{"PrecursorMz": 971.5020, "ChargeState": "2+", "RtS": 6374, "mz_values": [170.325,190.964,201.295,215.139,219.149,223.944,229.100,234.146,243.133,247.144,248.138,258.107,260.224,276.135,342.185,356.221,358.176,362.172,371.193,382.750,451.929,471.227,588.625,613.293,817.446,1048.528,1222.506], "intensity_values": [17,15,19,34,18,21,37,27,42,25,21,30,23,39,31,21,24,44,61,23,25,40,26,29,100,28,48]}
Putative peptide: LEQFVFDVFPMLELSK
ID confidence: 0.90
Modifications: none
Chemical formula: C93H140N18O25S
Explained intensity: 46%
Cleavages seen: 4 of 15
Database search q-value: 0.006
From protein: UDP-N-acetylglucosamine diphosphorylase (MMYC01_204147, A0A175W8M9)
Species: Madurella mycetomatis
Precursor neutral mass: 1940.989 Da
Residues whose order the peaks leave open: L1-E2, F4-F9, P10-L14, S15-K16
Fragment annotation:
- y(2) +SK, 234.146
- y(7), 817.446
- b(2) +LE, 243.133
- b(3) +Q, 371.193
- a(2), 215.139
- PML internal, 342.185
- LEL internal, 356.221
- VFD internal, 362.172
- PMLE internal, 471.227

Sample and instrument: The sample was obtained from Madurella mycetomatis. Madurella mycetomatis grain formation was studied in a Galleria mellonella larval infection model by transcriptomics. Sample conditions: strain: MM55; material: mycelia; treatment: iron limitation; time: 7 days; medium: iron-deplete yeast nitrogen base with glucose and glutamine, pH 6.5; extract: SDS lysate, FASP tryptic digest. The digestion used trypsin. Fragmentation was carried out by HCD, with Q Exactive as the instrument.